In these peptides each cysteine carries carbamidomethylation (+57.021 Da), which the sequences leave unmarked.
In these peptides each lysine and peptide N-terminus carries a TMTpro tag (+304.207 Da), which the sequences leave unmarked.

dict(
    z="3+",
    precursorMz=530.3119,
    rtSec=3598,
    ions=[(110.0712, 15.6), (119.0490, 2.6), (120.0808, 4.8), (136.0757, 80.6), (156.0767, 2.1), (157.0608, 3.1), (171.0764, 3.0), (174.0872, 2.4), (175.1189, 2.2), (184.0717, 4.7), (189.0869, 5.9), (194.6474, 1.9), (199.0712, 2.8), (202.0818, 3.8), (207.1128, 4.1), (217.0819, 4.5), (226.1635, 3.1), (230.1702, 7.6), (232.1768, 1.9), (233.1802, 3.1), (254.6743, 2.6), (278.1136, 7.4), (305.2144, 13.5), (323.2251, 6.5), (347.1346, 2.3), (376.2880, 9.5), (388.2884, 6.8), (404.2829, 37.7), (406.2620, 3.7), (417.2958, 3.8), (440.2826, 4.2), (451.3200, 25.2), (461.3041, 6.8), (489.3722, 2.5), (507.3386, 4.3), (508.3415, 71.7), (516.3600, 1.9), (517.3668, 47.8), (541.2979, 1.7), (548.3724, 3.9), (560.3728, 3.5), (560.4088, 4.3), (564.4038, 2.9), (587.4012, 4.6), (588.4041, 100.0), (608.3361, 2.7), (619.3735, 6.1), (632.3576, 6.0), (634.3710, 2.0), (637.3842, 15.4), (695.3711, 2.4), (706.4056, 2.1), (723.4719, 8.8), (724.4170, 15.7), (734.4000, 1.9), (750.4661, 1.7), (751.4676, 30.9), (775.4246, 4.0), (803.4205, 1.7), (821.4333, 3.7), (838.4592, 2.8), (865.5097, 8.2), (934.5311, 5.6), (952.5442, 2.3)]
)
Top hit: VIAYNSEGK, 99%
Mods: only the fixed ones; Formula: C59[13C]14H119N13[15N]4O21; Precursor mass error: +1.3 ppm; Matched intensity: 80%; Cleavages seen: 8 of 8; Protein: Fibronectin type III domain containing 3a (Fndc3a, A0A8I6AXU9); Precursor neutral mass: 1587.914 Da; Order not shown by the fragments: none
Fragment assignments: 451.3200 -> y1, 226.1635 -> y1^2, 508.3415 -> y2, 254.6743 -> y2^2, 637.3842 -> y3, 724.4170 -> y4, 838.4592 -> y5, 404.2829 -> b1, 517.3668 -> b2, 588.4041 -> b3, 751.4676 -> b4, 865.5097 -> b5, 952.5442 -> b6, 619.3735 -> y3-18, 706.4056 -> y4-18, 821.4333 -> y5-17, 934.5311 -> b6-18, 376.2880 -> a1, 489.3722 -> a2, 560.4088 -> a3, 723.4719 -> a4, 174.0872 -> int(NS-28), 184.0717 -> int(NS-18), 189.0869 -> int(SE-28), 199.0712 -> int(SE-18), 202.0818 -> int(NS), 217.0819 -> int(SE), 278.1136 -> int(YN), 136.0757 -> imm. Y, 305.2144 -> cleaved tag

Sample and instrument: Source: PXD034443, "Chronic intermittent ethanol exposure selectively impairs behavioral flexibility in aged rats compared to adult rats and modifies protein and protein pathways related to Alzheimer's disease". The sample material stems from Rattus norvegicus. Sample details: material: hippocampus; time: young adult (8 weeks old at start); tmt mix: ethanol gavage and water gavage rats; fraction: 8. The digest was prepared with trypsin. Recorded on Q Exactive HF.